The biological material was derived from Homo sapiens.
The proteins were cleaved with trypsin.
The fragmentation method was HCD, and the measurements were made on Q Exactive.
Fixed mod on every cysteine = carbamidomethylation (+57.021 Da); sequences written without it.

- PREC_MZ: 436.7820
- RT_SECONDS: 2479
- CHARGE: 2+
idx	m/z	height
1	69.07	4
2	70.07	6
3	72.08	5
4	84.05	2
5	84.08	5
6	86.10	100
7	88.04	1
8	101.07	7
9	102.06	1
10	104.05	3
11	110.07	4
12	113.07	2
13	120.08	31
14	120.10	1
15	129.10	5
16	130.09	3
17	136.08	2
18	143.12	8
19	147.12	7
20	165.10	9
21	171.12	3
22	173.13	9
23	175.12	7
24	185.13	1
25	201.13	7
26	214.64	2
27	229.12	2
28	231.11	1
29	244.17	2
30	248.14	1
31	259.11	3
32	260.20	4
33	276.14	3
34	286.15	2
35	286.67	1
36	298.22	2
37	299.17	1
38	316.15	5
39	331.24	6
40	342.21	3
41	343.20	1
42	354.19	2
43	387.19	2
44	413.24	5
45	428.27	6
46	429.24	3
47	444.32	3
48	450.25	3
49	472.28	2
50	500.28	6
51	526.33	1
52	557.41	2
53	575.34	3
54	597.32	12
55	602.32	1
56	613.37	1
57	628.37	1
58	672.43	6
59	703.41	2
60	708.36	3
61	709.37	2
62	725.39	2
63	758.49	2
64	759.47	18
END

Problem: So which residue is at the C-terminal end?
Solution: Lysine, symbol K.

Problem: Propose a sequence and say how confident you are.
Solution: ISDIIAIK
Estimated probability: 0.99

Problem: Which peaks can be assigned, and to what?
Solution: imm(L/I) = 86.10, y_7 = 759.47, a_2 = 173.13, y_1 = 147.12, b_2 = 201.13, y_6 = 672.43, y_3 = 331.24, precursor-NH3^2 = 428.27, y_1-H2O = 129.10, imm(K-NH3) = 84.08, b_3 = 316.15, y_2 = 260.20, b_4 = 429.24, y_4 = 444.32, y_1-NH3 = 130.09, y_5 = 557.41, int. DI = 229.12, int. IIA = 298.22, b_6 = 613.37, imm(D) = 88.04, int. IA = 185.13

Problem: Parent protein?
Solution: Electron transfer flavoprotein subunit alpha, mitochondrial (ETFA, P13804), residues 132 to 139.

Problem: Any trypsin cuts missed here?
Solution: None were missed.

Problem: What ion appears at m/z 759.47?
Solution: The ion y_7 gives the peak at m/z 759.47; it corresponds to the last 7 residues (SDIIAIK), charge 1+.